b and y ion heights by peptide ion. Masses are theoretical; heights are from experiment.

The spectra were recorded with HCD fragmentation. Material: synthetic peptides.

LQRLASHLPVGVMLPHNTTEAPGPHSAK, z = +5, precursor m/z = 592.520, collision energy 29
(147.113,0.059) <y1>
(218.150,0.016) <y2>
(242.150,0.020) <b2>
(270.150,0.047) <y5²⁺>
(305.182,0.047) <y3>
(347.188,0.462) <y7²⁺>
(382.706,0.108) <y8²⁺>
(403.735,1.000) <b7²⁺>
(442.241,0.024) <y4>
(460.277,0.688) <b8²⁺>
(481.904,0.054) <y14³⁺>
(497.751,0.018) <y10²⁺>
(508.804,0.057) <b9²⁺>
(539.294,0.141) <y5>
(548.275,0.035) <y11²⁺>
(558.338,0.071) <b10²⁺>
(563.279,0.021) <y16³⁺>
(586.849,0.063) <b11²⁺>
(596.315,0.162) <y6>
(605.297,0.028) <y12²⁺>
(615.309,0.090) <y18³⁺>
(636.383,0.097) <b12²⁺>
(648.332,0.042) <y19³⁺>
(655.700,0.039) <b18³⁺>
(669.404,0.085) <b6>
(673.826,0.050) <y13²⁺>
(680.683,0.552) <y20³⁺>
(689.382,0.048) <b19³⁺>
(693.368,0.371) <y7>
(701.903,0.092) <b13²⁺>
(718.377,0.044) <y21³⁺>
(722.352,0.257) <y14²⁺>
(732.397,0.156) <b20³⁺>
(756.076,0.082) <b21³⁺>
(758.445,0.057) <b14²⁺>
(764.405,0.063) <y8>
(778.894,0.052) <y15²⁺>
(806.463,0.309) <b7>
(844.415,0.110) <y16²⁺>
(893.448,0.033) <y9>
(919.547,0.274) <b8>
(922.460,0.247) <y18²⁺>
(971.994,0.032) <y19²⁺>
(1095.543,0.021) <y11>
(1209.586,0.023) <y12>

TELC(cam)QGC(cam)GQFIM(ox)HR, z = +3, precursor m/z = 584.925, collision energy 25
(156.593,0.002) <y2²⁺>
(175.119,0.027) <y1>
(230.110,0.002) <y3²⁺>
(231.098,0.585) <b2>
(286.652,0.008) <y4²⁺>
(312.178,0.034) <y2>
(344.182,0.086) <b3>
(360.187,0.022) <y5²⁺>
(424.216,0.007) <y6²⁺>
(452.727,0.030) <y7²⁺>
(459.213,0.057) <y3>
(504.212,0.027) <b4>
(532.742,0.024) <y8²⁺>
(561.253,0.213) <y9²⁺>
(572.297,0.061) <y4>
(625.282,0.194) <y10²⁺>
(632.271,0.013) <b5>
(689.292,0.005) <b6>
(705.297,0.588) <y11²⁺>
(719.366,0.072) <y5>
(761.839,1.000) <y12²⁺>
(826.361,0.057) <y13²⁺>
(847.424,0.009) <y6>
(849.323,0.006) <b7>
(904.446,0.025) <y7>
(906.344,0.002) <b8>
(1034.403,0.007) <b9>
(1064.476,0.013) <y8>
(1121.498,0.020) <y9>
(1181.471,0.003) <b10>
(1249.557,0.009) <y10>

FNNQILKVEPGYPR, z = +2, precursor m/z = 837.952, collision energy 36
(175.119,0.073) <y1>
(262.119,0.290) <b2>
(272.172,0.139) <y2>
(376.162,0.140) <b3>
(435.235,0.018) <y3>
(473.261,0.033) <y8²⁺>
(492.257,0.031) <y4>
(504.220,0.207) <b4>
(529.803,0.005) <y9²⁺>
(589.309,1.000) <y5>
(617.304,0.060) <b5>
(650.375,0.006) <y11²⁺>
(707.396,0.029) <y12²⁺>
(718.352,0.274) <y6>
(730.388,0.010) <b6>
(764.418,0.022) <y13²⁺>
(817.420,0.435) <y7>
(945.515,0.456) <y8>
(957.552,0.028) <b8>
(1058.599,0.633) <y9>
(1086.594,0.009) <b9>
(1171.683,0.229) <y10>
(1299.742,0.052) <y11>
(1413.785,0.034) <y12>

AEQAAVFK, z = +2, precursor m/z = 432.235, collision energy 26
(147.113,0.137) <y1>
(201.087,0.555) <b2>
(294.181,0.468) <y2>
(329.146,0.101) <b3>
(332.195,0.052) <y6²⁺>
(393.250,0.151) <y3>
(400.183,0.044) <b4>
(464.287,0.233) <y4>
(471.220,0.018) <b5>
(535.324,0.553) <y5>
(663.382,1.000) <y6>
(792.425,0.099) <y7>

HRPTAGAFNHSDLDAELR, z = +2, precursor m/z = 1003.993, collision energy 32
(175.119,0.289) <y1>
(288.203,0.598) <y2>
(294.167,0.586) <b2>
(417.246,0.023) <y3>
(488.283,1.000) <y4>
(492.268,0.010) <b4>
(545.271,0.031) <b10²⁺>
(563.305,0.024) <b5>
(588.786,0.013) <b11²⁺>
(603.310,0.046) <y5>
(620.326,0.013) <b6>
(646.300,0.064) <b12²⁺>
(691.363,0.023) <b7>
(694.334,0.017) <y12²⁺>
(702.842,0.031) <b13²⁺>
(716.394,0.522) <y6>
(722.844,0.009) <y13²⁺>
(758.363,0.013) <y14²⁺>
(760.355,0.171) <b14²⁺>
(795.874,0.042) <b15²⁺>
(831.421,0.046) <y7>
(838.432,0.034) <b8>
(857.413,0.156) <y16²⁺>
(860.395,0.134) <b16²⁺>
(916.937,0.049) <b17²⁺>
(918.453,0.052) <y8>
(935.464,0.055) <y17²⁺>
(952.475,0.082) <b9>
(1055.512,0.062) <y9>
(1089.534,0.045) <b10>
(1169.555,0.032) <y10>
(1176.566,0.012) <b11>
(1291.593,0.356) <b12>
(1316.623,0.028) <y11>
(1387.660,0.010) <y12>
(1404.677,0.015) <b13>
(1444.682,0.047) <y13>
(1515.719,0.037) <y14>
(1519.704,0.344) <b14>
(1616.766,0.012) <y15>
(1713.819,0.387) <y16>
(1719.783,0.118) <b16>
(1832.867,0.035) <b17>

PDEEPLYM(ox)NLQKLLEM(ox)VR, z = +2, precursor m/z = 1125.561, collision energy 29
(175.119,0.123) <y1>
(471.172,0.275) <b4>
(550.265,0.092) <y4>
(663.349,0.089) <y5>
(681.309,0.124) <b6>
(776.433,0.167) <y6>
(844.372,0.191) <b7>
(890.478,1.000) <y14²⁺>
(955.000,0.132) <y15²⁺>
(1019.521,0.448) <y16²⁺>
(1032.587,0.135) <y8>
(1077.035,0.077) <y17²⁺>
(1406.749,0.152) <y11>
(1569.813,0.103) <y12>
(1779.950,0.086) <y14>

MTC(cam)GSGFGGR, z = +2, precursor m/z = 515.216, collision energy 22
(232.140,0.030) <y2>
(233.095,0.503) <b2>
(289.162,0.085) <y3>
(393.126,0.076) <b3>
(399.172,0.924) <y8²⁺>
(436.230,0.032) <y4>
(449.695,0.426) <y9²⁺>
(493.252,0.195) <y5>
(537.180,0.055) <b5>
(580.284,0.144) <y6>
(637.305,0.584) <y7>
(741.269,0.027) <b7>
(797.336,1.000) <y8>
(898.384,0.263) <y9>

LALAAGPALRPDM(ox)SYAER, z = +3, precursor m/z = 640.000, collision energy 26
(185.128,0.409) <b2>
(298.213,0.244) <b3>
(369.250,0.118) <b4>
(440.287,0.079) <b5>
(711.346,0.512) <y12²⁺>
(739.856,1.000) <y13²⁺>
(775.375,0.961) <y14²⁺>
(810.894,0.834) <y15²⁺>
(867.436,0.632) <y16²⁺>
(902.954,0.181) <y17²⁺>

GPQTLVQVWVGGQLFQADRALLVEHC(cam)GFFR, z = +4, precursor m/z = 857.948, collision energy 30
(155.081,0.130) <b2>
(175.119,0.192) <y1>
(283.140,0.161) <b3>
(384.188,0.141) <b4>
(412.187,0.071) <y6²⁺>
(497.272,0.104) <b5>
(596.340,0.076) <b6>
(686.308,0.106) <y5>
(752.896,0.127) <y12²⁺>
(807.415,0.090) <y21³⁺>
(823.367,0.069) <y6>
(845.928,0.092) <y14²⁺>
(869.441,0.069) <y22³⁺>
(902.464,0.041) <y23³⁺>
(909.957,0.170) <y15²⁺>
(952.409,0.064) <y7>
(968.504,0.052) <b26³⁺>
(983.491,0.230) <y16²⁺>
(1009.547,0.072) <b9>
(1036.534,0.060) <b28³⁺>
(1040.033,0.127) <y17²⁺>
(1041.050,0.116) <b19²⁺>
(1049.550,0.069) <y27³⁺>
(1085.557,0.044) <b29³⁺>
(1104.063,0.045) <y18²⁺>
(1124.587,0.083) <y29³⁺>
(1132.573,0.176) <y19²⁺>
(1161.084,1.000) <y20²⁺>
(1164.562,0.058) <y9>
(1210.618,0.454) <y21²⁺>
(1303.658,0.390) <y22²⁺>
(1353.192,0.096) <y23²⁺>

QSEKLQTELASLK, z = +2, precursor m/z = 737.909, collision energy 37
(147.113,1.000) <y1>
(216.098,0.142) <b2>
(260.197,0.347) <y2>
(345.140,0.118) <b3>
(347.229,0.552) <y3>
(418.266,0.400) <y4>
(531.350,0.182) <y5>
(565.843,0.153) <y10²⁺>
(586.320,0.160) <b5>
(660.393,0.160) <y6>
(761.440,0.439) <y7>
(889.499,0.606) <y8>
(1002.583,0.545) <y9>
(1130.678,0.150) <y10>

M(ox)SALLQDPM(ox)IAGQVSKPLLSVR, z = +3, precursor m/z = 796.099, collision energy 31
(175.119,0.145) <y1>
(235.075,0.655) <b2>
(274.187,0.022) <y2>
(306.112,0.599) <b3>
(361.219,0.095) <y3>
(419.196,0.302) <b4>
(474.303,0.037) <y4>
(499.821,0.028) <y9²⁺>
(592.362,0.066) <y11²⁺>
(627.880,0.042) <y12²⁺>
(660.339,0.027) <b6>
(684.440,0.393) <y6>
(806.466,1.000) <y15²⁺>
(812.535,0.072) <y7>
(863.980,0.328) <y16²⁺>
(899.567,0.184) <y8>
(928.009,0.332) <y17²⁺>
(984.551,0.312) <y18²⁺>
(998.636,0.130) <y9>
(1041.093,0.122) <y19²⁺>
(1076.612,0.054) <y20²⁺>
(1120.128,0.029) <y21²⁺>
(1183.716,0.217) <y11>
(1254.753,0.204) <y12>
(1367.837,0.036) <y13>

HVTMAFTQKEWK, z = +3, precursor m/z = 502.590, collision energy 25
(147.113,0.221) <y1>
(237.135,0.640) <b2>
(270.634,0.011) <b5²⁺>
(295.668,0.023) <y4²⁺>
(333.192,0.753) <y2>
(338.182,0.062) <b3>
(359.698,0.017) <y5²⁺>
(394.692,0.109) <b7²⁺>
(410.222,0.237) <y6²⁺>
(462.235,0.127) <y3>
(469.223,0.143) <b4>
(483.756,0.153) <y7²⁺>
(519.274,0.111) <y8²⁺>
(522.768,0.020) <b9²⁺>
(540.260,0.731) <b5>
(584.795,0.097) <y9²⁺>
(587.290,0.748) <b10²⁺>
(590.330,0.271) <y4>
(635.318,1.000) <y10²⁺>
(680.329,0.143) <b11²⁺>
(684.853,0.471) <y11²⁺>
(687.328,0.406) <b6>
(718.388,0.250) <y5>
(788.376,0.083) <b7>
(819.436,0.401) <y6>
(916.435,0.094) <b8>
(966.504,0.127) <y7>
(1037.542,0.119) <y8>
(1168.582,0.015) <y9>

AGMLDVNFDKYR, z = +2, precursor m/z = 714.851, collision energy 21
(175.119,0.143) <y1>
(260.106,0.446) <b3>
(338.182,0.094) <y2>
(373.190,0.159) <b4>
(466.277,0.479) <y3>
(471.246,0.147) <y7²⁺>
(488.217,0.681) <b5>
(581.304,0.138) <y4>
(585.301,0.837) <y9²⁺>
(587.286,0.205) <b6>
(650.821,0.581) <y10²⁺>
(728.373,0.169) <y5>
(842.416,0.749) <y6>
(941.484,0.691) <y7>
(963.424,0.388) <b9>
(1056.511,1.000) <y8>
(1169.595,0.150) <y9>